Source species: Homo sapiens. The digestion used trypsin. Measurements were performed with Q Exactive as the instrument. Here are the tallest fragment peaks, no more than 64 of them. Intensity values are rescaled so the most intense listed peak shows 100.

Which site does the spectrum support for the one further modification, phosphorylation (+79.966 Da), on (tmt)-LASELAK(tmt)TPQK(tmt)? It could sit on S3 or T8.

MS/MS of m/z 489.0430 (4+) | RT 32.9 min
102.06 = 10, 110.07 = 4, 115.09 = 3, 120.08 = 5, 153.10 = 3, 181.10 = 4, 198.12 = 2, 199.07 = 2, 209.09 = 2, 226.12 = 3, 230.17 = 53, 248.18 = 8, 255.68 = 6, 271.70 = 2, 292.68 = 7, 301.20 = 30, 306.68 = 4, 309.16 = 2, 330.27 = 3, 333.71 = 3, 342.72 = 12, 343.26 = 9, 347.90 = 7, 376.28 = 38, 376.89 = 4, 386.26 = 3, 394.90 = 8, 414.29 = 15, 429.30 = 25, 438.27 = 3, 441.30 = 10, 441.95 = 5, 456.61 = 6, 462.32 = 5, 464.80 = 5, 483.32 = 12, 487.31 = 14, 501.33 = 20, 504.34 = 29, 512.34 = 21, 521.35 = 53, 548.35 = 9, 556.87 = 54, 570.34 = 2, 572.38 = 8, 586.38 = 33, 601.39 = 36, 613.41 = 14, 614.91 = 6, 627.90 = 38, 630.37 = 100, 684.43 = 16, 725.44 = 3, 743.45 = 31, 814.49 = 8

Assigned site T8: (tmt)-LASELAK(tmt)T(ph)PQK(tmt). For b7^2 at 586.38, b4 at 630.37 and b5 at 743.45, T8 gives a match and placement on S3 gives none.

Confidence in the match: 99%
Peak assignments: 102.06 [Imm-E] | 198.12 [int. PQ-28] | 226.12 [int. PQ] | 230.17 [tag ion] | 292.68 [y3-17^2] | 301.20 [y3^2] | 342.72 [y4-98^2] | 343.26 [b1] | 376.28 [y1] | 414.29 [b2] | 429.30 [int. AK(tmt)] | 483.32 [b3-18] | 487.31 [y2-17] | 501.33 [b3] | 504.34 [y2] | 521.35 [y5-98^2] | 556.87 [y6-98^2] | 570.34 [y5^2] | 586.38 [b7^2] | 601.39 [y3] | 613.41 [y7-98^2] | 627.90 [b8-98^2] | 630.37 [b4] | 684.43 [y4-98] | 725.44 [b5-18] | 743.45 [b5] | 814.49 [b6]